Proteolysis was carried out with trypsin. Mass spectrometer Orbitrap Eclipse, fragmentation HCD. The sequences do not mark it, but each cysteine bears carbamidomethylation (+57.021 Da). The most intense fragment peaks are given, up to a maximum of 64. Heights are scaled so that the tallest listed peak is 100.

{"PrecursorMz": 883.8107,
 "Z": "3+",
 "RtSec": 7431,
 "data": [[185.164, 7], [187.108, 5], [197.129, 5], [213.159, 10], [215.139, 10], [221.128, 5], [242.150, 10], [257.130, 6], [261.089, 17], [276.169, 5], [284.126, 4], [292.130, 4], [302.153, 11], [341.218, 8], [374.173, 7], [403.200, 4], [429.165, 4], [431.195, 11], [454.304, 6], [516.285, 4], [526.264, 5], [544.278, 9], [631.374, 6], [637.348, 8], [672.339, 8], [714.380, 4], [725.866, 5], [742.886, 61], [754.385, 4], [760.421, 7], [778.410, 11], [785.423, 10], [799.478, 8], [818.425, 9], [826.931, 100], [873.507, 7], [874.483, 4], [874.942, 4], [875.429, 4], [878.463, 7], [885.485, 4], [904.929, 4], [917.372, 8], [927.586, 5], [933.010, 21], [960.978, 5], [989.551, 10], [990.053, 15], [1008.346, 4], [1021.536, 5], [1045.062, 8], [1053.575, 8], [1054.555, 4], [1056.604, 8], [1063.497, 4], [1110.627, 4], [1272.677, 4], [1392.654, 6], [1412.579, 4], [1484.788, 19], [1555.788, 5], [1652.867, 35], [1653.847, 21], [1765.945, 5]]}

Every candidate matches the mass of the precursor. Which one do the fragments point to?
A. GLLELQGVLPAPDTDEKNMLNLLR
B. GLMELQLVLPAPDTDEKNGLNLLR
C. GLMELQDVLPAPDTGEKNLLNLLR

Answer: B
Matching the b and y ions to the spectrum gives 1 for A, 19 for B and 6 for C.

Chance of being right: 99%
Interpreted peaks: 185.164 int LV-CO; 213.159 int LV; 242.150 int LQ; 261.089 int ME; 284.126 int APD; 302.153 b3; 341.218 int QLV; 374.173 int LME; 403.200 a4; 429.165 int PDTD; 431.195 b4; 454.304 int LQLV; 516.285 a5; 526.264 b5-H2O; 544.278 b5; 672.339 b6; 742.886 y13²⁺; 778.410 y14²⁺; 785.423 b7; 799.478 y7; 818.425 y15-NH3²⁺; 826.931 y15²⁺; 874.483 y16-H2O²⁺; 927.586 y8; 933.010 y17²⁺; 989.551 y18²⁺; 990.053 y18²⁺ iso1; 1045.062 y19-NH3²⁺; 1053.575 y19²⁺; 1056.604 y9; 1272.677 y11; 1484.788 y13; 1555.788 y14; 1652.867 y15; 1765.945 y16